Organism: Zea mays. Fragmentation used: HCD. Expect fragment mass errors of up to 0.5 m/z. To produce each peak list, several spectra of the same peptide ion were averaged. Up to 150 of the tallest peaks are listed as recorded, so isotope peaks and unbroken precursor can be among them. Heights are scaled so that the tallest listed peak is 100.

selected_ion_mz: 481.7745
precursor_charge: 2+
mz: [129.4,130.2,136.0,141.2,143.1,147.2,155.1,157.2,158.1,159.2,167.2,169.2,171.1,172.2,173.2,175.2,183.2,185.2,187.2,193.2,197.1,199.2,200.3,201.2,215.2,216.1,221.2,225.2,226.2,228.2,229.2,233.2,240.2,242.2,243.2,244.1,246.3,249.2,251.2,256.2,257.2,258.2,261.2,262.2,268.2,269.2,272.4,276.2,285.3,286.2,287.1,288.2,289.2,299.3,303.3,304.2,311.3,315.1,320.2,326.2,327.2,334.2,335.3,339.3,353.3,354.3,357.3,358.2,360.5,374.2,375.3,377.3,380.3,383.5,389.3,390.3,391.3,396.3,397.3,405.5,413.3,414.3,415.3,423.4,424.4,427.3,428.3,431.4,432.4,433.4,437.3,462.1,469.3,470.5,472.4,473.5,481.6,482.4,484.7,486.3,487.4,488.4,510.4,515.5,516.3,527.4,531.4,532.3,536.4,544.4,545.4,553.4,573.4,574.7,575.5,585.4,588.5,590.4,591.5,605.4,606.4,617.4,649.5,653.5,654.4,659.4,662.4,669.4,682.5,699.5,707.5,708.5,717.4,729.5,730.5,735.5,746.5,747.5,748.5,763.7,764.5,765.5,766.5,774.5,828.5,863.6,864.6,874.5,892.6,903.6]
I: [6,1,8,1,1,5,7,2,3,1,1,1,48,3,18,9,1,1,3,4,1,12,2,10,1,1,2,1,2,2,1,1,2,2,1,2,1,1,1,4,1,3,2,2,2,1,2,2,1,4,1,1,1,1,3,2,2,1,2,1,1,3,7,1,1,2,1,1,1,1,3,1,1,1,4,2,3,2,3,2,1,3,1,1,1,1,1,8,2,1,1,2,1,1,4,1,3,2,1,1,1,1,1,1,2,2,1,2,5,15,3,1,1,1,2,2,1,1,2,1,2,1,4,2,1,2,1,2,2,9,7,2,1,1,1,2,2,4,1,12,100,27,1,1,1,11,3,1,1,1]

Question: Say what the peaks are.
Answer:
m/z 175.2: y1
m/z 303.3: y2
m/z 431.4: y3
m/z 544.4: y4
m/z 707.5: y5
m/z 764.5: y6
m/z 863.6: y7
m/z 199.2: b2
m/z 256.2: b3
m/z 157.2: y1-18
m/z 286.2: y2-17
m/z 414.3: y3-17
m/z 527.4: y4-17
m/z 747.5: y6-17
m/z 171.1: a2
m/z 391.3: a4
m/z 545.4: y4 isotope
m/z 708.5: y5 isotope
m/z 748.5: y6-17 isotope
m/z 765.5: y6 isotope
m/z 864.6: y7 isotope

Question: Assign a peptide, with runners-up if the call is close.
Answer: VVGYLQQR (confident)

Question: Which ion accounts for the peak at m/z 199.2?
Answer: Peak at m/z 199.2, assigned b2: the first 2 residues (VV), charge 1+.

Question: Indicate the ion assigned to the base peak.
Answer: It is y6 at m/z 764.5: the last 6 residues (GYLQQR), charge 1+.